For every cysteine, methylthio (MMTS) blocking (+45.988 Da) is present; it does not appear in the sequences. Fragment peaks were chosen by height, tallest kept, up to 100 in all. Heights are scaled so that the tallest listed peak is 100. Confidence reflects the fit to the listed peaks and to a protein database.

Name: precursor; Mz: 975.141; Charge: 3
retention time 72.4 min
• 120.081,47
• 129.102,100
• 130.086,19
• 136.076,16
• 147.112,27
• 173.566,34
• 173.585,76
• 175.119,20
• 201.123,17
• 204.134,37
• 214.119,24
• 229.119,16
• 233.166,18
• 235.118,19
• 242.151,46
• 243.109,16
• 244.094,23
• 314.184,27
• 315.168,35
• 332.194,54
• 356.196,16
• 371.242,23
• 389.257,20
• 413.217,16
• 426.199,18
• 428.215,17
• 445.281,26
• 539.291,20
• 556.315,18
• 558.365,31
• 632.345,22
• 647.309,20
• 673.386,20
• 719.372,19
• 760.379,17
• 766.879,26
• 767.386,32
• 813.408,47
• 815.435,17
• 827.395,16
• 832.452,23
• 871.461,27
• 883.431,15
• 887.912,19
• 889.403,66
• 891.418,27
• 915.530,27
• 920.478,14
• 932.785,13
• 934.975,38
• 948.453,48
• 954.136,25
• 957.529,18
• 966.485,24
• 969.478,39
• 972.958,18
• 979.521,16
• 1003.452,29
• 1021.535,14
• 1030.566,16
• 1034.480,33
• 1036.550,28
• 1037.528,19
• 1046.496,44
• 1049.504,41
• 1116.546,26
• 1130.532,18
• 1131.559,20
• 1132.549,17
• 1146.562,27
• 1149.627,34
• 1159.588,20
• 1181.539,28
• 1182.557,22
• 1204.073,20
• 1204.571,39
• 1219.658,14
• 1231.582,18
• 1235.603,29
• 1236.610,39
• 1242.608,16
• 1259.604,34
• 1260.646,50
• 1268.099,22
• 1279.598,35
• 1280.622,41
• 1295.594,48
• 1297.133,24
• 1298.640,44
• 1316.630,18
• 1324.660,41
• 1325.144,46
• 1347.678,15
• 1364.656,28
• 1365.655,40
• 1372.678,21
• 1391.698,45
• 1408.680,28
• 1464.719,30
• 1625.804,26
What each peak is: 120.081 is imm. F | 129.102 is y1-H2O | 130.086 is y1-NH3 | 147.112 is y1 | 204.134 is y2 | 314.184 is y3-H2O | 315.168 is y3-NH3 | 332.194 is y3 | 371.242 is b3-H2O | 389.257 is b3 | 445.281 is y4 | 558.365 is y5 | 632.345 is b5 | 673.386 is y6 | 719.372 is b6 | 766.879 is b13++ | 767.386 is b13++ isotope | 813.408 is y14++ | 815.435 is b7-NH3 | 832.452 is b7 | 883.431 is y23+++ | 887.912 is y15++ | 915.530 is y8 | 969.478 is precursor-NH3+++ | 972.958 is y17++ | 979.521 is b8 | 1030.566 is y9 | 1036.550 is b9 | 1046.496 is y18++ | 1146.562 is y20++ | 1149.627 is b10 | 1159.588 is y10 | 1204.073 is y21++ | 1204.571 is y21++ isotope | 1231.582 is b21-NH3++ | 1259.604 is y22-NH3++ | 1260.646 is y11 | 1268.099 is y22++ | 1280.622 is b11-H2O | 1298.640 is b11 | 1324.660 is y23++ | 1391.698 is y12 | 1625.804 is y14
Possible identities:
- KFIQDSIFGLCPHMTEDNKDLIQGK (99%)
Theoretical neutral mass: 2922.4078 Da | Share of listed intensity explained: 47% | Cleavages seen: 21 of 24 | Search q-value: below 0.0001 | Precursor neutral mass: 2922.401 Da

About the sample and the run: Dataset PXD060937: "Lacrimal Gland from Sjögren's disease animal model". Origin (species): Mus musculus. Experimental condition: material: lacrimal gland; strain: BALB/c; health: healthy control; time: 38 weeks of age; extract: urea lysate, S-Trap tryptic digest. Digestion: trypsin. Fragmentation by HCD; spectra measured on Orbitrap Fusion ETD.